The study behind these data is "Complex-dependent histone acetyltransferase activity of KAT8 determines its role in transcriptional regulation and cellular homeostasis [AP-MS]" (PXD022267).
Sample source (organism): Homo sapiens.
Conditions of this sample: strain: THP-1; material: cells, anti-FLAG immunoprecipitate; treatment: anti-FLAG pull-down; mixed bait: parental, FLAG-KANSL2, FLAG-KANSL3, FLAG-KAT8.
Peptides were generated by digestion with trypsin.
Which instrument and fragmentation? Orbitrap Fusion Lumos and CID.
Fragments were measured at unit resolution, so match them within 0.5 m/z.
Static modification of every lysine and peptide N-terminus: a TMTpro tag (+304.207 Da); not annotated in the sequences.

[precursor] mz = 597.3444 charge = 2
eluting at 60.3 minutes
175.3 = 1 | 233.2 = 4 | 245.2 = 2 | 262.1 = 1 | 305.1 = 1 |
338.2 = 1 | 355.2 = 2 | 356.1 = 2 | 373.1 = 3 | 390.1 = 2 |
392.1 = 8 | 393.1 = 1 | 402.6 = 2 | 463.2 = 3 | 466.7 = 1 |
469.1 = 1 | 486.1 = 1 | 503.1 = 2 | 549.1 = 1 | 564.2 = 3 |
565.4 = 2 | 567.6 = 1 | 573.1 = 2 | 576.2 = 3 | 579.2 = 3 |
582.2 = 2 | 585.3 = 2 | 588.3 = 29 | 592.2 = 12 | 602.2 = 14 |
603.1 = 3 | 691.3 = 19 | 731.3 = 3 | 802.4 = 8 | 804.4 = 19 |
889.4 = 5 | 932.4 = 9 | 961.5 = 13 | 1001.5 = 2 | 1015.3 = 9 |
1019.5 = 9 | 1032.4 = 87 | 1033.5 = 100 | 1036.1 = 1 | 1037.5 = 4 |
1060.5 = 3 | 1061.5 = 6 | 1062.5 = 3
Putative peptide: SAEVIQSR, probability 0.99
Modifications: only the fixed ones | Molecular formula: C44[13C]7H89N13[15N]2O17 | Monoisotopic mass: 1192.6736 Da | Intensity explained: 36% | Bond coverage: 7 of 7 | Protein: Histone acetyltransferase KAT8 (KAT8, Q9H7Z6) | Residues: 72-79 | Precursor neutral mass: 1192.674 Da | Specificity: one end was not made by the enzyme | Stretches of unproven order: none
Identified fragments:
mz,ion
262.1,y2
390.1,y3
503.1,y4
602.2,y5
731.3,y6
802.4,y7
392.1,b1
463.2,b2
592.2,b3
691.3,b4
804.4,b5
932.4,b6
1019.5,b7
245.2,y2-NH3
373.1,y3-NH3
564.2,a3
588.3,precursor-H2O++
393.1,b1 isotope
603.1,y5 isotope